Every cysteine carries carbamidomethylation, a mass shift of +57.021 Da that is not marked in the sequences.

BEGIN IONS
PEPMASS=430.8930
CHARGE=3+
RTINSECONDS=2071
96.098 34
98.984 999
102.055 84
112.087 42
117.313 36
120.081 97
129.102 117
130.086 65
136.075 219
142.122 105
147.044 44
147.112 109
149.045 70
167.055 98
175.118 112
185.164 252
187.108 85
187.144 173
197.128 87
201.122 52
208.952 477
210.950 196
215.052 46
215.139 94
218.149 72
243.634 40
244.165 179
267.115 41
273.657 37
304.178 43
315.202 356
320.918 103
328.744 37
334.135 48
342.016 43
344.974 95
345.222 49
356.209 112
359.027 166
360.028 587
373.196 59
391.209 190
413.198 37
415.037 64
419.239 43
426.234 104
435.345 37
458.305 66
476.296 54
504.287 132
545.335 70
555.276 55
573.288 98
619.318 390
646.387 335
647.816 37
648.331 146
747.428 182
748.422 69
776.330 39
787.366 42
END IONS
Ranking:
  RFSLDVEEPAK (prob. 99%)
Modifications: none
Formula: C57H91N15O19
Calculated monoisotopic mass: 1289.6616 Da
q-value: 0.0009
Taxon: Aspergillus brasiliensis
Precursor neutral mass: 1289.657 Da
Order not shown by the fragments: R1-F2
Assignments:
E immonium 102.055
R-NH3 immonium 112.087
F immonium 120.081
y1-H2O 129.102
y1-NH3 130.086
y1 147.112
y2-NH3 201.122
y2 218.149
b2 304.178
y3 315.202
b3-H2O 373.196
b3 391.209
y4-H2O 426.234
a4 476.296
b4 504.287
y5-H2O 555.276
y5 573.288
b5 619.318
Apparently also in the isolation window: LTTSLGLR, charge 2, m/z 430.76; its peaks: y1 175.118, b2 215.139, y3 345.222, y4 458.305, y5 545.335, y6 646.387

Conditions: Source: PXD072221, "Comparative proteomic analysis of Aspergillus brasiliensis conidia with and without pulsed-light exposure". The sample was obtained from Aspergillus brasiliensis CBS 101740. Protein cleavage by trypsin. Instrument for these spectra: Q Exactive HF.